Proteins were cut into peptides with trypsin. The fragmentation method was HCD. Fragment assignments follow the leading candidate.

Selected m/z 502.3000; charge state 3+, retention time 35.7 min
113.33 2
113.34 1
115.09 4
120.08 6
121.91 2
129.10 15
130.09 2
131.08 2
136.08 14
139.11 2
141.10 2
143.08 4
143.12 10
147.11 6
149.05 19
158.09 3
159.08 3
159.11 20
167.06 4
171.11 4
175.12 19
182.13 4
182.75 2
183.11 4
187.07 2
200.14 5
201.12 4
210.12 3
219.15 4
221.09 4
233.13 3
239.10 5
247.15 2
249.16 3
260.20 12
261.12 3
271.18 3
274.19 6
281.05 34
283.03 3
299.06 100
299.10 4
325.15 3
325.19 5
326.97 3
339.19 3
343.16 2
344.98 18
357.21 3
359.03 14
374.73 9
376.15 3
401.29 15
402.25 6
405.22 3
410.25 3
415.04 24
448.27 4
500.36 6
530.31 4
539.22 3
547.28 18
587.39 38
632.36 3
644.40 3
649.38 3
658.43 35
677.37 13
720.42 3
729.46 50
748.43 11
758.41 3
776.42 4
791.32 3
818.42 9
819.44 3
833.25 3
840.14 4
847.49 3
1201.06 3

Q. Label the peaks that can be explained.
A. 175.12 (y(1) +R), 401.29 (y(3) +IL), 500.36 (y(4) +V), 587.39 (y(5) +S), 658.43 (y(6) +A), 729.46 (y(7) +A), 448.27 (b(3) +RYK), 677.37 (b(6) +SAA), 339.19 (b(6)++), 847.49 (b(8) +VA), 158.09 (y(1)-NH3), 271.18 (y(2)-NH3), 649.38 (a(6)), 136.08 (imm Y)

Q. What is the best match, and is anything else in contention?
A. RYKSAAVAASVILR (confidence 90%)

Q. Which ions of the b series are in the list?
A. b3, b6 and b8.